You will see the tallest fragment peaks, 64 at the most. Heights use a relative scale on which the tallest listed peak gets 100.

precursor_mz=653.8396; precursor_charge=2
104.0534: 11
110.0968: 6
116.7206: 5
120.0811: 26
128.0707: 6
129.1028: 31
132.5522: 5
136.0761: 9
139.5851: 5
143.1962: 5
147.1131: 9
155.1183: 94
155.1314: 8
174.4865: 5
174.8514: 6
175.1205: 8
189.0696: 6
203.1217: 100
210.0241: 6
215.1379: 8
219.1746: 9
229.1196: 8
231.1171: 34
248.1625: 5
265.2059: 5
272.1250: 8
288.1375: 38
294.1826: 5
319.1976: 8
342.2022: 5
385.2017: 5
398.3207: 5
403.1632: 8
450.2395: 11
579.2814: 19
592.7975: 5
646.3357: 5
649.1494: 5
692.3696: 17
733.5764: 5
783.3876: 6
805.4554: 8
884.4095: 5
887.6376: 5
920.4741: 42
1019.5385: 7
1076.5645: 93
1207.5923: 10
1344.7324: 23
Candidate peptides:
  VMGVDLIEMATK (99%)
Chemical formula: C56H99N13O18S2 | Share of listed intensity explained: 62% | Measured neutral mass: 1305.665 Da
Marked peaks: 104.0534: immonium M | 129.1028: y1-H2O | 147.1131: y1 | 189.0696: MG internal | 203.1217: a2 | 229.1196: DL internal | 231.1171: b2 | 248.1625: y2 | 272.1250: GVD internal | 288.1375: b3 | 319.1976: y3 | 342.2022: DLI internal | 403.1632: MGVD internal | 450.2395: y4 | 579.2814: y5 | 692.3696: y6 | 805.4554: y7 | 920.4741: y8 | 1019.5385: y9 | 1076.5645: y10 | 1207.5923: y11

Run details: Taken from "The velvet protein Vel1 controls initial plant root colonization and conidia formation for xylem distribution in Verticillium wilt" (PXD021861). The sample was prepared from Verticillium dahliae JR2. Recorded for this sample: strain: JR2; material: mycelium; medium: potato dextrose medium; time: 72 h growth; extract: GFP-Trap affinity pull-down. Proteins were subjected to digestion with trypsin. Mass spectrometer: Q Exactive HF. Fragment peaks have been charge-reduced to 1+ wherever their charge could be determined.